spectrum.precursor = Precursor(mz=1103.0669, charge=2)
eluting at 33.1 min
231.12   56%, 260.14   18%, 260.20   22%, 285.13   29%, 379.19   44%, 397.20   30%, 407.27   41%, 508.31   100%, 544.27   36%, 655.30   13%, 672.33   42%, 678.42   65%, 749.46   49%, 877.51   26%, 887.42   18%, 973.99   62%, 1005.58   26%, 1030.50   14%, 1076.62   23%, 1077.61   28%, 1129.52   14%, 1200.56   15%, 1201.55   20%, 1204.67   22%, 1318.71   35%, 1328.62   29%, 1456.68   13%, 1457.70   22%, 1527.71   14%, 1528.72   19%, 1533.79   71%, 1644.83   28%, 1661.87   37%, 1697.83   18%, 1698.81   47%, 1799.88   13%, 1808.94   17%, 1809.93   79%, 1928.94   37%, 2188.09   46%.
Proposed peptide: MKHFQSQNQAQQAGITFLK (near certain)
Theoretical neutral mass: 2204.1161 Da
Precursor mass error: +1.4 ppm
Bonds covered: 14 of 18
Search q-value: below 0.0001
Taxon: Sordaria macrospora
Measured neutral mass: 2204.119 Da
Peaks accounted for: 260.14 [b2], 260.20 [y2], 285.13 [int. HF], 379.19 [b3-H2O], 397.20 [b3], 407.27 [y3], 508.31 [y4], 544.27 [b4], 655.30 [b5-NH3], 672.33 [b5], 678.42 [y6], 749.46 [y7], 877.51 [y8], 887.42 [b7], 1005.58 [y9], 1076.62 [y10], 1129.52 [b9], 1200.56 [b10], 1204.67 [y11], 1318.71 [y12], 1328.62 [b11], 1456.68 [b12], 1527.71 [b13], 1528.72 [b13 13C], 1533.79 [y14], 1644.83 [y15-NH3], 1661.87 [y15], 1697.83 [b15], 1808.94 [y16]

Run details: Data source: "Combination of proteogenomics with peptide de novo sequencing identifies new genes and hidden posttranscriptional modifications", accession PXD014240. The sample comes from Sordaria macrospora. The sample: strain: R19027 (wild type); genotype: wild type; genome: PRJNA391581; material: mycelium; time: 7 days; medium: BMM liquid medium; method: trypsin digestion, pH 8. Digestion was done with trypsin.